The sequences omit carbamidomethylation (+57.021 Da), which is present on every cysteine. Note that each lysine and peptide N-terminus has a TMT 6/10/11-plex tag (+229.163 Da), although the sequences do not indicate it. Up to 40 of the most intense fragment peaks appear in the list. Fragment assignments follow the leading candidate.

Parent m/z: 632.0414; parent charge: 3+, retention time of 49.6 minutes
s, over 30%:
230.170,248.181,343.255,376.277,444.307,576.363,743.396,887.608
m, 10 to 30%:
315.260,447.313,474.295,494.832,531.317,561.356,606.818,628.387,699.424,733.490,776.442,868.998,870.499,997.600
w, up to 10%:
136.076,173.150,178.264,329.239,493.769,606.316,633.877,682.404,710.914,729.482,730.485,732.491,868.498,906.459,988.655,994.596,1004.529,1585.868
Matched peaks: {"y1": 376.277, "y4": 887.608, "y4(2+)": 444.307, "y5": 988.655, "y5(2+)": 494.832, "y6(2+)": 576.363, "y7(2+)": 633.877, "y8(2+)": 682.404, "y9(2+)": 710.914, "y10(2+)": 776.442, "b1": 343.255, "b2": 474.295, "b3": 531.317, "b5": 743.396, "b6": 906.459, "a1": 315.260, "imm(Y)": 136.076, "tag ion": 230.170}
Assignment: IMGPN(deam)YTPGKK
Chance of being right: 0.99
Other possibilities: none
Mods: deamidation on N5
Formula: C78[13C]12H147N16[15N]3O22S
Cleavages seen: 8 of 10
Observed mass: 1893.102 Da
Order not fixed by the main ion series: P8-K10

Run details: organism=Cricetulus griseus. The sample: tmt channels: CHO-K1-IgG cells, CHL-YN-IgG cells, lung tissue (triplicates); fraction: 24. The proteins had been digested by trypsin. Acquisition: HCD on Orbitrap Fusion Lumos.